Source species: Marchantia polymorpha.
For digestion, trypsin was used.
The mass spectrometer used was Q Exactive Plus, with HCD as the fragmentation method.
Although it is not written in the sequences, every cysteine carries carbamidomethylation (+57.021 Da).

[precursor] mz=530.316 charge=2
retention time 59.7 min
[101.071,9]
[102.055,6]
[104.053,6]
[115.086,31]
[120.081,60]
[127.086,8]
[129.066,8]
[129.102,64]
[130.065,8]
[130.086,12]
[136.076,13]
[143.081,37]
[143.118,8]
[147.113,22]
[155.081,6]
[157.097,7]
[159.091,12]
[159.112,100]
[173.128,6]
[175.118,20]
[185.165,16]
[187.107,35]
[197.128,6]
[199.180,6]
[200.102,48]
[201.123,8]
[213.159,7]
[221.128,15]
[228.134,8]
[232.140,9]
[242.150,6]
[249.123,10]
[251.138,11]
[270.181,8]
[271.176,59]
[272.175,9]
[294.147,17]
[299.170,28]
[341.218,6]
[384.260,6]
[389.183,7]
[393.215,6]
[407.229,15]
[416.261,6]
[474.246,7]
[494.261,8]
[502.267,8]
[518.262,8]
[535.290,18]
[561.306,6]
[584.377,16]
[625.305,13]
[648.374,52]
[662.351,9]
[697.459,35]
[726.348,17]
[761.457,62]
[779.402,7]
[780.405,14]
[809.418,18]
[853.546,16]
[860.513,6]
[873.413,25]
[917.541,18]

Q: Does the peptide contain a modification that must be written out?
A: Yes, specifically oxidation on M8.

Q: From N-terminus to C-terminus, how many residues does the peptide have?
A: Residue count: 10.

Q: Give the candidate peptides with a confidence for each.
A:
1) AAGVILQM(+15.99)IK (near certain, 98%)

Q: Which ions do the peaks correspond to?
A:
101.071: imm. Q
104.053: imm. M
115.086: a2
129.102: y1-H2O
130.086: y1-NH3
143.081: b2
147.113: y1
200.102: b3
228.134: internal AGV
270.181: internal GVI
271.176: a4
299.170: b4
341.218: internal AGVI
389.183: internal LQM(+15.99)
407.229: y3
502.267: internal ILQM(+15.99)
518.262: y4-NH3
535.290: y4
584.377: y5-CH4SO
648.374: y5
697.459: y6-CH4SO
761.457: y6
853.546: y8-CH4SO
917.541: y8
Probably mixed in: SVFTMTVM(+15.99)K (2+), giving b2 187.107, y2 294.147, y3 393.215, y4 494.261, y5 625.305, y6 726.348, y7 873.413